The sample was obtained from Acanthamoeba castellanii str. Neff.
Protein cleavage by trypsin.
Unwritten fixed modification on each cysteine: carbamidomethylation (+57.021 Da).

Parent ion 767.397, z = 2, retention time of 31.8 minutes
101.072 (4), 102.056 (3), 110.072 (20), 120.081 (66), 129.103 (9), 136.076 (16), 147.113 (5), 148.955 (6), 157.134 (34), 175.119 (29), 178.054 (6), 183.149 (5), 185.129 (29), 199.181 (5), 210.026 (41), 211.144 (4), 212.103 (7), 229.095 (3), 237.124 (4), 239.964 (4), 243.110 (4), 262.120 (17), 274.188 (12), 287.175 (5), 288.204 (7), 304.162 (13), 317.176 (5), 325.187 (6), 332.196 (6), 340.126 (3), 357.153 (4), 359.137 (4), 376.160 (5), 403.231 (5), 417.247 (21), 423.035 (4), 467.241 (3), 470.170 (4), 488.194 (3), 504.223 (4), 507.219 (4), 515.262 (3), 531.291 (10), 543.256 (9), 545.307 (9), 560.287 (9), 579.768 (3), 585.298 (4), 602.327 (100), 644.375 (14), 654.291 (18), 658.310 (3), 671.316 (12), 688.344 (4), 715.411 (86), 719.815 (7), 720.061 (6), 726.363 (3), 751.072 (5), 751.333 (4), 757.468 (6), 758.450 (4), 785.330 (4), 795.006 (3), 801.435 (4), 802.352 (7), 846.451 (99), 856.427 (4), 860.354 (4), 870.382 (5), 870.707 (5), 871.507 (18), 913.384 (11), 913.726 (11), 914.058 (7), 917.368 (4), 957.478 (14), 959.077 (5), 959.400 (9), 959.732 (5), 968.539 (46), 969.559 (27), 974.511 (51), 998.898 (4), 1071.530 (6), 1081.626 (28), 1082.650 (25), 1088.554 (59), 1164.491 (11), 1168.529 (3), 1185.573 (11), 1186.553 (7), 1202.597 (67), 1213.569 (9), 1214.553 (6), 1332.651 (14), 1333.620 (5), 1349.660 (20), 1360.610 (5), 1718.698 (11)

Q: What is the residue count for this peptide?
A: 13 amino acid residues.

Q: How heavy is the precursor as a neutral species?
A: First m/z − 1.00728, then × 2: 1532.779 Da.

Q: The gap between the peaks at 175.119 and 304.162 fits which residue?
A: Spacing 129.043 -> glutamate (E), residue mass 129.043.

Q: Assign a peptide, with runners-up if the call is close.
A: ALFNNQMLGQLER
Match probability: 99%
Competing matches: -

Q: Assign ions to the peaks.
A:
mz,ion
602.327,y5
846.451,y7
715.411,y6
1202.597,y10
120.081,immonium F
1088.554,y9
974.511,y8
157.134,a2
185.129,b2
175.119,y1
417.247,y3
1349.660,y11
262.120,int(FN)
1332.651,y11-NH3
957.478,y8-NH3
304.162,y2
671.316,b6-NH3
1185.573,y10-NH3
545.307,y4
560.287,b5
543.256,b5-NH3
802.352,b7-NH3
1071.530,y9-NH3
332.196,b3
376.160,int(FNN)
504.223,int(FNNQ)
357.153,int(NNQ)
688.344,b6
243.110,int(NQ)
101.072,immonium Q
585.298,y5-NH3
102.056,immonium E
229.095,int(NN)
488.194,int(NNQM)

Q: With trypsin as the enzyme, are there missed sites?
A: No, none.

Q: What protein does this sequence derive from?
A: HTH cro/C1-type domain-containing protein (ACA1_183230, L8H776), residues 116 to 128.